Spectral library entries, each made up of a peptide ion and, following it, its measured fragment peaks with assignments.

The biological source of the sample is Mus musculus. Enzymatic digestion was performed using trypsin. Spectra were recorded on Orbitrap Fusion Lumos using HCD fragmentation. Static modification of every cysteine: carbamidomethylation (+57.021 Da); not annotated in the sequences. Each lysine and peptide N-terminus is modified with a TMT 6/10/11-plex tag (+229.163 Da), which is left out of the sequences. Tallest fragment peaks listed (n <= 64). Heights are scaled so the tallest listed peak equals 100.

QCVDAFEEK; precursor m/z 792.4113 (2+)
136.076 4
137.047 3
139.361 3
150.870 3
152.056 5
156.923 3
168.065 3
173.149 8
174.914 3
175.118 7
175.156 3
178.303 6
178.310 22
178.716 3
185.057 3
186.152 7
188.159 7
192.299 3
217.118 3
219.613 3
220.541 3
230.170 100 intact tag
239.478 3
248.180 8
273.212 6
287.192 3
302.107 4
330.234 13 a1+
330.272 4
358.228 14 b1+
376.275 29 y1+
416.235 8
472.728 4
487.307 5 y2-H2O+
490.263 14 a2+
505.260 5
505.319 10 y2+
518.258 16 b2+
526.319 3
556.771 4
588.886 4
589.332 7 a3+
617.328 9 b3+
634.361 9 y3+
639.956 4
732.353 44 b4+
781.431 11 y4+
783.896 6 precursor-NH3++
803.392 20 b5+
808.386 4
852.466 21 y5+
914.448 4
922.467 4 a6+
950.462 11 b6+
967.495 13 y6+
1010.673 4
1079.503 11 b7+
1226.587 11 y8+
1253.551 5
1319.496 4
1425.672 4
1426.691 12
1428.701 9
1429.693 14
Match probability: 0.99

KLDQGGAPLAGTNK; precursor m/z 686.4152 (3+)
156.077 25
178.304 9
178.309 26
183.149 17
186.124 16
211.144 12
213.087 10
214.118 10
227.102 12
227.113 8
230.170 100 intact tag
248.180 28
267.126 10
308.646 9
313.244 10
330.889 8
343.255 9
376.275 43 y1+
408.273 63 b3++
447.313 10
458.280 14
477.233 12
490.318 15 y2+
500.813 13 b5++
515.325 12
529.323 43 b6++
550.844 35
564.842 57 b7++
574.311 10
587.427 10 b1+
591.369 14 y3+
613.870 11
632.308 10
648.386 35 y4+
670.412 28
689.328 16
705.930 9
713.645 9
719.426 50 y5+
792.376 13
799.470 16
815.538 17 b3+
820.367 17
879.502 9
915.445 12
929.563 16 y7+
930.564 20
950.945 9
951.057 17
952.059 19
1032.450 16
1033.453 35
1057.629 16
1100.682 25 a7+
1128.676 22 b7+
1214.596 14
1215.596 15
1312.194 10
1513.649 8
1688.319 9
1709.767 9
1765.286 11
1873.145 10
1902.465 9
Match probability: 0.99

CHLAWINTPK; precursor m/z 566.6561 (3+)
110.071 3 immonium H
136.076 3
156.077 4
159.092 37 immonium W
169.133 3
178.311 3
187.087 2
216.098 4 NT internal
228.134 3 IN internal
230.170 33 intact tag
237.168 12 y2++
248.180 19
250.136 15
255.149 3
258.123 5 AW internal
264.133 17 b2++
272.175 7
306.678 7
313.243 3
315.259 3
318.212 3
320.675 29 b3++
343.254 6
356.194 35 b4++
362.206 3 a1+
376.275 34 y1+
384.704 2
390.200 11 b1+
427.238 12
435.236 11
436.250 3
449.234 11 b5++
456.338 4
472.326 3
473.328 100 y2+
482.773 3
488.276 3
499.264 8 a2+
505.775 5 b6++
516.308 2
527.259 67 b2+
556.365 3 y3-H2O+
561.665 2
570.380 11
574.376 13 y3+
594.676 3
612.348 6 a3+
640.343 35 b3+
670.408 8 y4-H2O+
671.391 11 y4-NH3+
679.444 3
683.385 5 a4+
688.418 28 y4+
707.439 4
711.380 70 b4+
768.400 4
784.478 3 y5-NH3+
790.487 5
801.503 7 y5+
869.463 9 a5+
897.460 11 b5+
975.615 3
978.611 3
1010.542 2 b6+
Match probability: 0.99

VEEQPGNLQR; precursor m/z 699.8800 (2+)
101.801 6
103.317 7
106.779 7
122.339 8
143.470 9
159.876 10
160.762 10
169.927 9
170.022 9
175.071 13
175.119 52 y1+
178.305 61
178.312 49
190.019 10
227.269 11
230.170 100 intact tag
238.472 11
269.124 30 PGN internal
281.378 12
286.150 15 y2-NH3+
301.243 41 a1+
311.519 11
329.238 29 b1+
382.209 14 PGNL internal
432.813 13
458.281 30 b2+
493.239 14
559.330 21 a3+
587.322 41 b3+
604.349 19
667.350 25 y6-NH3+
684.378 37 y6+
687.388 24 a4+
715.380 73 b4+
812.435 44 b5+
869.457 18 b6+
904.020 12
918.029 15
929.737 15
941.483 17 y8+
965.487 14 b7-H2O+
983.498 27 b7+
998.918 14
1003.063 15
1070.524 41 y9+
1169.587 24
1231.430 14
1240.631 30
1241.628 51
Match probability: 0.99